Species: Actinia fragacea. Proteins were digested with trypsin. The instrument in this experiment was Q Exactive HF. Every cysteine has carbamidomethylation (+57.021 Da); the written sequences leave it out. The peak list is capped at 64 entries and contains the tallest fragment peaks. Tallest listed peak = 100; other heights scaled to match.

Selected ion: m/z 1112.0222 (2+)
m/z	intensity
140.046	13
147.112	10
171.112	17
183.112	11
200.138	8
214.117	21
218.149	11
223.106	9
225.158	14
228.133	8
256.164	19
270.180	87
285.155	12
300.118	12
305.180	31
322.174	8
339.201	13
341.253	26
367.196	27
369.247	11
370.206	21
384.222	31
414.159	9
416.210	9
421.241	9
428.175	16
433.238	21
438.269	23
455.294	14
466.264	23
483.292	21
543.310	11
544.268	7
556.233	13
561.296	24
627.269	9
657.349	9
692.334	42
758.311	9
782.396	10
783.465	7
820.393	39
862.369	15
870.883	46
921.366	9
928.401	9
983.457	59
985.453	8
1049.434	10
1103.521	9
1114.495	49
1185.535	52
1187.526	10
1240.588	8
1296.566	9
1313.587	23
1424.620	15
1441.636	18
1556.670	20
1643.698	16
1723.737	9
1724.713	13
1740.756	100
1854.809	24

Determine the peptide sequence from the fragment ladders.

For precursor m/z 1112.0222 and charge 2+: neutral mass 2222.030 Da.

y-ion ladder, read starting at the C-terminus, from H2O plus a proton (19.018):
y1 147.112: +128.094 = K
y2 218.149: +71.037 = A
y3 305.180: +87.031 = S
y4 433.238: +128.058 = Q
y5 561.296: +128.058 = Q
y6 692.334: +131.038 = M
y7 820.393: +128.059 = Q
y8 983.457: +163.064 = Y
y9 1114.495: +131.038 = M
y10 1185.535: +71.040 = A
y11 1313.587: +128.052 = Q
y12 1441.636: +128.049 = Q
y13 1556.670: +115.034 = D
y14 1643.698: +87.028 = S
y15 1740.756: +97.058 = P
y16 1854.809: +114.053 = N
How far from the last y ion to MH+? 368.23 = a gap that this step does not resolve

Series: b; read from: N-terminus; start: a proton (1.007):
b2 171.112: +170.105 = a gap, perhaps A + V, or G + L/I
b3 270.180: +99.068 = V
b4 369.247: +99.067 = V
b5 483.292: +114.045 = N
b? 782.396: +299.104 = a gap that this step does not resolve
b? 1240.588: +458.192 = a gap that this step does not resolve

These singly charged ions give only part of the sequence: [170.105 Da]VVNPSDQQAMYQMQQSAK.

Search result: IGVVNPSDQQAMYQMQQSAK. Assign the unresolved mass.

IG weighs 170.106, for the gap of 170.105.
Peptide mass: 2222.046 Da (calculated).

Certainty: fairly high, 90%
Fragment assignments: 1740.756 = y15; 270.180 = b3; 983.457 = y8; 1185.535 = y10; 1114.495 = y9; 870.883 = y15^2+; 692.334 = y6; 820.393 = y7; 305.180 = y3; 341.253 = a4; 561.296 = y5; 1854.809 = y16; 1313.587 = y11; 466.264 = b5-NH3; 433.238 = y4; 483.292 = b5; 214.117 = int. VN; 370.206 = int. GVVN; 1556.670 = y13; 256.164 = int. GVV; 1441.636 = y12; 171.112 = b2; 1643.698 = y14; 428.175 = int. PSDQ; 862.369 = y15-NH3^2+; 1424.620 = y12-NH3; 455.294 = a5; 556.233 = int. PSDQQ; 300.118 = int. PSD; 369.247 = b4; 218.149 = y2; 147.112 = y1; 782.396 = b8; 1296.566 = y11-NH3; 1103.521 = prec-NH3^2+; 416.210 = y4-NH3; 627.269 = int. PSDQQA; 414.159 = int. NPSD; 1723.737 = y15-NH3; 200.138 = y2-H2O; 1240.588 = b12; 544.268 = y5-NH3